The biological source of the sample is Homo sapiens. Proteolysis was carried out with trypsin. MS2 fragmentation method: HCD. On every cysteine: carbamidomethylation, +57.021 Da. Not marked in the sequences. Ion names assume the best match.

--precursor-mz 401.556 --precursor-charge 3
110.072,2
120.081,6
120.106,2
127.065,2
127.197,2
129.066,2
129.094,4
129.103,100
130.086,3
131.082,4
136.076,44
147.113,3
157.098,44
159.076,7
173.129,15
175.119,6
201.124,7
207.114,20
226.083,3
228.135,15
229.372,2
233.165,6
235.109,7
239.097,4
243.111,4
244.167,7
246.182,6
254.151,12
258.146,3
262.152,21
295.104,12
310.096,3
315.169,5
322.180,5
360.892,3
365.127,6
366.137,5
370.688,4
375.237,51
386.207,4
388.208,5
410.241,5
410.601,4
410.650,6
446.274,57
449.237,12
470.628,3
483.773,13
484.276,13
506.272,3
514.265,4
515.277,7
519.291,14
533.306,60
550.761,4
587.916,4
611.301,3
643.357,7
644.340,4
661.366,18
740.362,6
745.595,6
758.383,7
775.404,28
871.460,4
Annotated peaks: a2 = 129.103 | AS-CO internal = 131.082 | b2 = 157.098 | AS internal = 159.076 | SL-CO internal = 173.129 | y1 = 175.119 | SL internal = 201.124 | b3 = 228.135 | NQ internal = 243.111 | VAS internal = 258.146 | y2 = 262.152 | b4 = 315.169 | y6-H2O 2+ = 322.180 | y3 = 375.237 | ASLN internal = 386.207 | y7 2+ = 388.208 | b5-H2O = 410.241 | y4 = 446.274 | y10-NH3 2+ = 515.277 | y5 = 533.306 | y6-H2O = 643.357 | y6-NH3 = 644.340 | y6 = 661.366 | b8-NH3 = 740.362 | y7-NH3 = 758.383 | y7 = 775.404 | y8-NH3 = 871.460
Top candidate: GVASLNQSALSR (99%)
Modified residues: none
Elemental formula: C49H87N17O18
Calculated monoisotopic mass: 1201.6415 Da
Bonds covered: 10 of 11
Protein: Roquin-2 (RC3H2, Q9HBD1)
Measured neutral mass: 1201.646 Da
Order not fixed by the main ion series: G1-V2